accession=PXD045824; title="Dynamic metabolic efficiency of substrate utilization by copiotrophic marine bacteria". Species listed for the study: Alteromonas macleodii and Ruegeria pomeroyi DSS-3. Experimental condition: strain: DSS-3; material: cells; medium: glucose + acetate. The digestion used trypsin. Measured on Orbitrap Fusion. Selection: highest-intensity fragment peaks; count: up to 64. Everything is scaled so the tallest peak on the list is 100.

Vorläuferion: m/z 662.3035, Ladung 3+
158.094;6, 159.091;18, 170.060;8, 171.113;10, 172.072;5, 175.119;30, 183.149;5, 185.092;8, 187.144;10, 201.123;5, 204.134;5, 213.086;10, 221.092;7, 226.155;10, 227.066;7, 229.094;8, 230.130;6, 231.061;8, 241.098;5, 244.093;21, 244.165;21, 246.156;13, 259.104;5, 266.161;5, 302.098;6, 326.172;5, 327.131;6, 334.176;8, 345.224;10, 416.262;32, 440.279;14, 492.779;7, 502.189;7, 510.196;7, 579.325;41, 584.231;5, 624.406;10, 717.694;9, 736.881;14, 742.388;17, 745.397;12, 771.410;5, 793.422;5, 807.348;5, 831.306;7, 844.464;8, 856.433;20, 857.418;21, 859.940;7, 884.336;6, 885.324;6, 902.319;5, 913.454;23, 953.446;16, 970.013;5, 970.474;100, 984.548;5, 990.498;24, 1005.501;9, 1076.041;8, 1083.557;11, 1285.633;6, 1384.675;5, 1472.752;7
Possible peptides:
- DQSNGVDDAIGGNYYAVAR (prob. 0.99)
Molecular formula: C83H125N25O32
Error: -1.8 ppm
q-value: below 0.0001
Neutral mass: 1983.889 Da
Residues the ladder does not order: D1-Q2, S3-G5, V6-D8
Assignments:
158.09  y1-NH3
171.11  internal-IG
172.07  internal-NG
175.12  y1
227.07  b2-NH3
229.09  internal-GGN
231.06  internal-DD
244.09  b2
246.16  y2
259.10  internal-SNG
302.10  internal-DDA
327.13  internal-YY
334.18  internal-YAV
345.22  y3
416.26  y4
502.19  b5
579.33  y5
584.23  b6-NH3
742.39  y6
831.31  b8
856.43  y7
884.34  b9-H2O
885.32  b9-NH3
913.45  y8
953.45  y9-NH3
970.47  y9
1083.56  y10